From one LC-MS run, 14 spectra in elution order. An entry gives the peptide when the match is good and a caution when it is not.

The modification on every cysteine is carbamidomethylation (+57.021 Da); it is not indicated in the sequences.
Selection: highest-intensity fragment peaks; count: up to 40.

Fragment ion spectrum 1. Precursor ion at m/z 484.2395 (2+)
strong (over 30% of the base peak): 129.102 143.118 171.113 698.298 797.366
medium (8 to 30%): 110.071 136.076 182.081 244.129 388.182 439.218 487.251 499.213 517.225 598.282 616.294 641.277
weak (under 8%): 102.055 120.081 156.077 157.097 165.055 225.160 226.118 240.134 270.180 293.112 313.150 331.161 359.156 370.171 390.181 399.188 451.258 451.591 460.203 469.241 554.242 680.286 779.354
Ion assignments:
y1 +Y	182.081
y3 +KE	439.218
y4 +D	554.242
y5 +S	641.277
y6 +G	698.298
y7 +V	797.366
y7²⁺	399.188
b2 +AV	171.113
b3 +V	270.180
y2-H2O	293.112
y6-H2O	680.286
y7-H2O	779.354
y7-H2O²⁺	390.181
a2	143.118
internal VG-CO	129.102
internal VG	157.097
internal DK	244.129
internal SDK-H2O	313.150
internal SDK	331.161
internal VGSD	359.156
internal GSDK	388.182
internal SDKE	460.203
imm. E	102.055
imm. Y	136.076
Proposed sequence: AVVGSDKEY
How sure: 0.99
Competing matches: -

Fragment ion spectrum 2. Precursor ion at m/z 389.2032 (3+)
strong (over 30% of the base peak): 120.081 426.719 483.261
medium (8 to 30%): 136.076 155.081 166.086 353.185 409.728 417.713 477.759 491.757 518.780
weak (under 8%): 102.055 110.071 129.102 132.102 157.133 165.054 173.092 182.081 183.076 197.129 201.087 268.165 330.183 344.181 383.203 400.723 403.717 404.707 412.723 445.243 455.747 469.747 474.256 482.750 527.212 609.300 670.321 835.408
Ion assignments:
y1 +F	166.086
y5	609.300
y6²⁺ +R	383.203
y7²⁺ +S	426.719
y8²⁺ +I	483.261
y9²⁺ +A	518.780
b2 +EA	201.087
y7-NH3	835.408
y7-H2O²⁺	417.713
y8-H2O²⁺	474.256
b2-H2O	183.076
b7-H2O²⁺	412.723
b9-H2O²⁺	491.757
a1	102.055
a2	173.092
imm. F	120.081
Proposed sequence: EAISRERGTF
How sure: 0.99
Competing matches: -

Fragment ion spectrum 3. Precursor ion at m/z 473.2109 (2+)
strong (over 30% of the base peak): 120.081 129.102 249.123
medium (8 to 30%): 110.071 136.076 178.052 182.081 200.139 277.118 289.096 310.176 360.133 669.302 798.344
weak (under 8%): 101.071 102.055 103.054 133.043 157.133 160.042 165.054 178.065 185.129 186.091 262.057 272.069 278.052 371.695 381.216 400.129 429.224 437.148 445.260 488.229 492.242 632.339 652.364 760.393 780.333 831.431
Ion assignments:
y1 +Y	182.081
y2 +K	310.176
y3 +A	381.216
y5 +CQ	669.302
y6 +E	798.344
b2 +FE	277.118
b3 +C	437.148
y4-NH3	492.242
y6-H2O	780.333
a2	249.123
internal AK	200.139
internal CQ	289.096
internal CQA	360.133
internal CQAK	488.229
imm. Q	101.071
imm. E	102.055
imm. F	120.081
imm. C(cam)	133.043
imm. Y	136.076
Proposed sequence: FECQAKY
How sure: 0.99
Competing matches: -

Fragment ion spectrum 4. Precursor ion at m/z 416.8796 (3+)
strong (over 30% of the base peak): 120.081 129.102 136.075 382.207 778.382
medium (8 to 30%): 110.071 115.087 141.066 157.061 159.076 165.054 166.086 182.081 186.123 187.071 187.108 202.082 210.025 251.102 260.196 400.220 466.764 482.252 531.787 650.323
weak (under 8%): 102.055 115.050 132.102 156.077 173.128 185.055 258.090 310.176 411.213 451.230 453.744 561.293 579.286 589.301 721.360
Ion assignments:
y1 +L	132.102
y2 +K	260.196
y8²⁺	466.764
b2 +SN	202.082
b2-NH3	185.055
Proposed sequence: SNDPCTSVKKL
How sure: 0.90
Competing matches: -
Apparently also in the isolation window: ADVGKGAAQREF/3 at m/z 416.88, with y1 166.086, b2 187.071, y3 451.230, y4 579.286, y5 650.323, y6 721.360, y7 778.382

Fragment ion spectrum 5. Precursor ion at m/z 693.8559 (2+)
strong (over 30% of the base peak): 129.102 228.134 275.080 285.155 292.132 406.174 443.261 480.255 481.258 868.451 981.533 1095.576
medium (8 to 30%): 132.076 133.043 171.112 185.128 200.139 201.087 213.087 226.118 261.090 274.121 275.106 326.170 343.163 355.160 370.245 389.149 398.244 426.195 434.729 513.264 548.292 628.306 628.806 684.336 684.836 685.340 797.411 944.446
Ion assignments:
y2 +CL	292.132
y3 +N	406.174
y8	944.446
b4	443.261
b7 +PQE	797.411
b8 +A	868.451
b8²⁺	434.729
b9 +I	981.533
b10 +N	1095.576
b10²⁺	548.292
b11²⁺ +C	628.306
y2-H2O	274.121
y3-NH3	389.149
precursor-NH3²⁺	685.340
internal AI	185.128
internal KA	200.139
internal EA	201.087
internal DP	213.087
internal PQ	226.118
internal IN	228.134
internal NC	275.080
internal PQE	355.160
internal PQEA	426.195
imm. C(cam)	133.043
b11²⁺ 13C	628.806
Proposed sequence: KKADPQEAINCL
How sure: 0.99
Competing matches: -

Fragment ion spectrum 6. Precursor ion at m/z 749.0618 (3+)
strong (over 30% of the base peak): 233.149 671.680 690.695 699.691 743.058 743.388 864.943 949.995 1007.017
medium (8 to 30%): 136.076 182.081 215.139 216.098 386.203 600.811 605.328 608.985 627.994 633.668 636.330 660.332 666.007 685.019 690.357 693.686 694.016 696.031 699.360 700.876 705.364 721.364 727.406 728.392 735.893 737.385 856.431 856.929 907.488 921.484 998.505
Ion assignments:
y2 +TL	233.149
b7	727.406
b11²⁺	600.811
b12²⁺ +A	636.330
b14²⁺ +KA	735.893
b17²⁺ +SGN	864.943
b18²⁺ +L	921.484
b19²⁺ +G	949.995
b20²⁺ +N	1007.017
y2-H2O	215.139
y4-H2O	386.203
b17-NH3²⁺	856.431
b20-NH3²⁺	998.505
precursor-H2O³⁺	743.058
precursor-NH3³⁺	743.388
internal NT	216.098
b17-NH3²⁺ 13C	856.929
Proposed sequence: LARTIGDRMGEAKASGNLGNTL
How sure: 0.90
Competing matches: -

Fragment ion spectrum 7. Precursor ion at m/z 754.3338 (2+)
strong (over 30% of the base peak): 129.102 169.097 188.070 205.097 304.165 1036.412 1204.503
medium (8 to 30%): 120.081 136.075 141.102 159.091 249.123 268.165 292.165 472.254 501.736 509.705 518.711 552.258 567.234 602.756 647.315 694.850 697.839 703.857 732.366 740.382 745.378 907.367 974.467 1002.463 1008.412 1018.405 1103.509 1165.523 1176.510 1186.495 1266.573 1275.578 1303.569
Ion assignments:
y1 +W	205.097
y2 +V	304.165
y4 +PA	472.254
b7	907.367
b8 +E	1036.412
b8²⁺	518.711
b9²⁺ +P	567.234
b10 +A	1204.503
b10²⁺	602.756
b11 +V	1303.569
b8-H2O	1018.405
b8-H2O²⁺	509.705
b10-H2O	1186.495
a2	249.123
a8	1008.412
a10	1176.510
a11	1275.578
internal PA-CO	141.102
internal PA	169.097
internal PAV	268.165
imm. F	120.081
imm. W	159.091
Proposed sequence: EFAERCNEPAVW
How sure: 0.90
Competing matches: -

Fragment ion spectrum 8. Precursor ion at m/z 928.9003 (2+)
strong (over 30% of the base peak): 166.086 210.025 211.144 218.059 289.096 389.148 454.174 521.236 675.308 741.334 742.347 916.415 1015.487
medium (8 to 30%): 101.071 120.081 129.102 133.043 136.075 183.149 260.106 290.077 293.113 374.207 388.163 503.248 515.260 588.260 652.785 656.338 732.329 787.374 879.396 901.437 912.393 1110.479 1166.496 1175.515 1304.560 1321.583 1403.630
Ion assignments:
y1 +F	166.086
y4 +CGA	454.174
b6	656.338
b7 +M	787.374
b8 +E	916.415
b9 +V	1015.487
b10 +C	1175.515
b10²⁺	588.260
b11 +E	1304.560
b11²⁺	652.785
b12 +V	1403.630
internal CGA	289.096
internal VCGA	388.163
internal QME	389.148
imm. Q	101.071
imm. F	120.081
imm. C(cam)	133.043
Proposed sequence: AAQEKQMEVCEVCGAF
How sure: 0.99
Competing matches: -

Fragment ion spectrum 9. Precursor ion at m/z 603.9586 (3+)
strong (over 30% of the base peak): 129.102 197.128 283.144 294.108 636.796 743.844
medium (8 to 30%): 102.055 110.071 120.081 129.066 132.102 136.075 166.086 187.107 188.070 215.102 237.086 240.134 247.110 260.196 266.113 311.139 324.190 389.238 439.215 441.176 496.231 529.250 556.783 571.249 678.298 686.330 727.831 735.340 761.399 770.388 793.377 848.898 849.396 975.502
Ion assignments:
y1 +L	132.102
y2 +K	260.196
y3 +E	389.238
y6 +EKD	761.399
y8 +DV	975.502
y9²⁺ +H	556.783
y10²⁺ +C	636.796
y11²⁺ +V	686.330
y12²⁺ +D	743.844
y12³⁺	496.231
y13²⁺ +V	793.377
y13³⁺	529.250
b3 +[Gln->pyro-Glu]-QIV	324.190
b4 +D	439.215
a2	197.128
internal VD-CO	187.107
internal VD	215.102
imm. E	102.055
imm. H	110.071
Proposed sequence: [Gln->pyro-Glu]-QIVDVCHDVEKDEKL
How sure: 0.99
Competing matches: -

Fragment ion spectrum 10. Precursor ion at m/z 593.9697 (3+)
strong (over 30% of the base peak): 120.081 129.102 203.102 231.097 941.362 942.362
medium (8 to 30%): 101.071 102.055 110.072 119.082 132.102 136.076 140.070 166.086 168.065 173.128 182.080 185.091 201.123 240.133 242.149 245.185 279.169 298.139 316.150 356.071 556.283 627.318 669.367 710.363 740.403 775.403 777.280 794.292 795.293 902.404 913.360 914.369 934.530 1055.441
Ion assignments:
y1 +F	166.086
y2 +L	279.169
y13²⁺	775.403
b2 +TE	231.097
y12-NH3²⁺	710.363
a2	203.102
imm. Q	101.071
imm. E	102.055
imm. F	120.081
Proposed sequence: TELQKLGETDEEKLF
How sure: 0.60
Competing matches: none of these (0.40)

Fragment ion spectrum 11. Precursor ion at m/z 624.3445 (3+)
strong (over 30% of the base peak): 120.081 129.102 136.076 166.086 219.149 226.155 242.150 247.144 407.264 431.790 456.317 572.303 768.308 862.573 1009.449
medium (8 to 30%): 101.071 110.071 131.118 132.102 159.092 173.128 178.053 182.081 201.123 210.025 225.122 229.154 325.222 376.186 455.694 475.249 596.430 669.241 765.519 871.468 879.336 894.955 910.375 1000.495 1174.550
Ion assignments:
y1 +L	132.102
y4 +PKV	456.317
y7 +PLV	765.519
y8 +P	862.573
y8²⁺	431.790
b2 +IQ	242.150
b8	910.375
b8²⁺	455.694
b9 +V	1009.449
b2-NH3	225.122
internal VPK	325.222
internal VPPL	407.264
imm. Q	101.071
imm. H	110.071
Proposed sequence: IQECNGHAVPPLVPKVL
How sure: 0.90
Competing matches: -

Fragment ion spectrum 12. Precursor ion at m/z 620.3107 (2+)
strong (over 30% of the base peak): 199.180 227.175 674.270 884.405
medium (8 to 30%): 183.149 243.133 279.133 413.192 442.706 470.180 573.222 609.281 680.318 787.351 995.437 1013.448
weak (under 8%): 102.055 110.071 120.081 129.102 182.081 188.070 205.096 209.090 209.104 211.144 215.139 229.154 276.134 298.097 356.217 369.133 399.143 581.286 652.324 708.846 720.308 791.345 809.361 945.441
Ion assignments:
y1 +W	205.096
y2 +A	276.134
y3 +H	413.192
y4 +C	573.222
y5 +T	674.270
y6 +I	787.351
y7 +P	884.405
y7²⁺	442.706
y8 +E	1013.448
b2 +LL	227.175
b3 +E	356.217
y8-H2O	995.437
a2	199.180
internal PI-CO	183.149
internal HA	209.104
internal PI	211.144
internal IT	215.139
internal LE	243.133
internal CH	298.097
internal CHA	369.133
internal TCH	399.143
internal TCHA	470.180
internal PITCH	609.281
internal PITCHA	680.318
imm. E	102.055
imm. H	110.071
Proposed sequence: LLEPITCHAW
How sure: 0.99
Competing matches: -

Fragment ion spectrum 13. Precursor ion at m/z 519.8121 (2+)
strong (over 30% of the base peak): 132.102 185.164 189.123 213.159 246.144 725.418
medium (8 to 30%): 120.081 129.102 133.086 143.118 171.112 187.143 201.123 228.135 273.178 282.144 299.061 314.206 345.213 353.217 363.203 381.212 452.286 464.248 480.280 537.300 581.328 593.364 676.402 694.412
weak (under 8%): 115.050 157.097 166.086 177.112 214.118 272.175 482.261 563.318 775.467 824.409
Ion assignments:
y1 +L	132.102
y2 +G	189.123
y3 +G	246.144
y4 +V	345.213
y8	725.418
b2 +LV	213.159
b3 +T	314.206
b7	694.412
y2-H2O	171.112
y3-H2O	228.135
b7-H2O	676.402
b8-H2O	775.467
a2	185.164
internal GG	115.050
internal VG-CO	129.102
internal VG	157.097
internal VT	201.123
internal VGG	214.118
internal PPS	282.144
internal PPSV	381.212
internal PPSVV	480.280
internal PPSVVG	537.300
Proposed sequence: LVTPPSVVGGL
How sure: 0.99
Competing matches: -

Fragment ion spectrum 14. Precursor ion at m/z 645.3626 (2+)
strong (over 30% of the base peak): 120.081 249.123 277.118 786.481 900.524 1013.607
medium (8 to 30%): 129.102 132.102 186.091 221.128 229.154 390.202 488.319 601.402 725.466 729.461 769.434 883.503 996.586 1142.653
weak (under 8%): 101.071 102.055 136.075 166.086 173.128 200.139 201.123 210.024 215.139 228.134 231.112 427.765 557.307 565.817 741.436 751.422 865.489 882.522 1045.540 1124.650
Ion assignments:
y1 +L	132.102
y4 +RSI	488.319
y5 +L	601.402
y6 +Q	729.461
y7 +G	786.481
y8 +N	900.524
y9 +L	1013.607
y10 +E	1142.653
b2 +FE	277.118
b3 +L	390.202
b9	1045.540
y8-H2O	882.522
y8-NH3	883.503
y9-NH3	996.586
y10-H2O	1124.650
a2	249.123
internal SI-CO	173.128
internal LN-CO	200.139
internal SI	201.123
internal LN	228.134
imm. Q	101.071
imm. E	102.055
imm. F	120.081
Proposed sequence: FELNGQLRSIL
How sure: 0.99
Competing matches: -

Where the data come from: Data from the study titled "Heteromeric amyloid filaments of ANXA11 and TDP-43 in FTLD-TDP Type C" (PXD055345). The biological source of the sample is Homo sapiens. Experimental condition: material: prefrontal cortex, sarkosyl-insoluble filament extract; clinical group: FTLD-TDP type C; extract: sarkosyl-insoluble, chymotrypsin digest; fraction: 1. Proteins were subjected to digestion with chymotrypsin. The peptide ions were fragmented by HCD; the mass spectrometer was Q Exactive Plus.